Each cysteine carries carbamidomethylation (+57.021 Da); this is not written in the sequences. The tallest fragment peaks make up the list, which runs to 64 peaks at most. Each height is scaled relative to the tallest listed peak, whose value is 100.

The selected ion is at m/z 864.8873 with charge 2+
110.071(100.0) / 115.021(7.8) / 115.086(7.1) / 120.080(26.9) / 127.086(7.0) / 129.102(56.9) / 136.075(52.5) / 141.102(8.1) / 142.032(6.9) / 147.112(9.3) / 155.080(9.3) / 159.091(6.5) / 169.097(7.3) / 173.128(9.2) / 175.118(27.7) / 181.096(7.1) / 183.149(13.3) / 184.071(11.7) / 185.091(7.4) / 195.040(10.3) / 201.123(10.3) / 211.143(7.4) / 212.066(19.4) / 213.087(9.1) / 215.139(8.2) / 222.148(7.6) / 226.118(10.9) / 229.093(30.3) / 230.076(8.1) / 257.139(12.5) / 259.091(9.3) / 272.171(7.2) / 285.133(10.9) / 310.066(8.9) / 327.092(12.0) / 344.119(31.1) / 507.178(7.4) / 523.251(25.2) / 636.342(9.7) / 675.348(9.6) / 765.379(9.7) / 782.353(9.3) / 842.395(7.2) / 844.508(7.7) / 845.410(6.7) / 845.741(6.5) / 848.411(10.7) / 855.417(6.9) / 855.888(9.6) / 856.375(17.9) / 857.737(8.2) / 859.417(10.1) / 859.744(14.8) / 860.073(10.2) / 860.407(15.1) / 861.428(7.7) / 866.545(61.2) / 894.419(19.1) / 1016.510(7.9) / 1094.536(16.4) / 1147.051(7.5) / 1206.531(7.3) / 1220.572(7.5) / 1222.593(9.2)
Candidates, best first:
1. NNDYQSIEELKDNF, probability 99%
Modifications: none; Chemical formula: C74H109N19O29; Calculated mass: 1727.7639 Da; Precursor mass error: -2.2 ppm; Bond coverage: 9 of 13; Organism: Homo sapiens; Neutral mass: 1727.760 Da; Cleavage: one end was not made by the enzyme; Stretches of unproven order: S6-I7, K11-N13
Identified fragments:
immonium F	120.080
immonium Y	136.075
b2-NH3	212.066
b2	229.093
b3-NH3	327.092
b3	344.119
b4	507.178
y4	523.251
y5	636.342
y6	765.379
b13++	782.353
precursor-H2O++	855.888
precursor-NH3++	856.375
y7	894.419
y9	1094.536
b10	1206.531
y10	1222.593

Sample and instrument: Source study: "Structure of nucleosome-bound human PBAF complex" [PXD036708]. Source species: Homo sapiens. Conditions of this sample: strain: Expi293F; material: purified recombinant PBAF complex bound to acetylated nucleosome; treatment: DSS cross-linking with ADP-BeF3. Enzymatic digestion was performed using trypsin. Which instrument and fragmentation? Q Exactive and HCD.